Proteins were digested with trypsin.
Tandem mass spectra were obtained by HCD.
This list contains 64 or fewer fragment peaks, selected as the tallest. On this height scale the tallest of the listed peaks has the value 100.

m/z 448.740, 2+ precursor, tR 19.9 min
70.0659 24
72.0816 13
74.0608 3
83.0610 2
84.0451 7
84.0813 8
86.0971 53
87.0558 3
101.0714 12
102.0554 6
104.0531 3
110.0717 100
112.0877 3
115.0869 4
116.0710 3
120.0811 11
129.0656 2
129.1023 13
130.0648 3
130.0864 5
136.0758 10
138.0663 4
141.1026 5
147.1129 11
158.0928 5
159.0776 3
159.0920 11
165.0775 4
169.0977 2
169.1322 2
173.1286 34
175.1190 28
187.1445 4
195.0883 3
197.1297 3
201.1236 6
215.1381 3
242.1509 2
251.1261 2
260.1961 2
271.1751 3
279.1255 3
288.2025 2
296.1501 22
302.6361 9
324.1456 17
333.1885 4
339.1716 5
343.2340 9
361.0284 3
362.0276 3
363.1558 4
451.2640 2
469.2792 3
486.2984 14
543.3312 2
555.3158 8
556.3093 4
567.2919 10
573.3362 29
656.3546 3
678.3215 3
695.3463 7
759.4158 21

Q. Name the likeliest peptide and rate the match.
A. HWSPTLR
Probability: 99%

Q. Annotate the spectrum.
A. immonium P = 70.07, immonium T = 74.06, immonium L/I = 86.10, immonium H = 110.07, immonium R-NH3 = 112.09, y1-NH3 = 158.09, immonium W = 159.09, y1 = 175.12, int(TL-CO) = 187.14, int(TL-H2O) = 197.13, int(TL) = 215.14, y2-NH3 = 271.18, y2 = 288.20, a2 = 296.15, b2 = 324.15, y4-NH3 = 469.28, y4 = 486.30, y5-NH3 = 556.31, y5 = 573.34, y6 = 759.42

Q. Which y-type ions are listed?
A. y1, y2, y4, y5 and y6.

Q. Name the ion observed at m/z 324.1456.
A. That's b2 at m/z 324.1456, in other words the first 2 residues (HW), charge 1+.

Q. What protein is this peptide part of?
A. Expressed conserved protein (EmuJ_000696700, A0A068Y889), residues 216 to 222.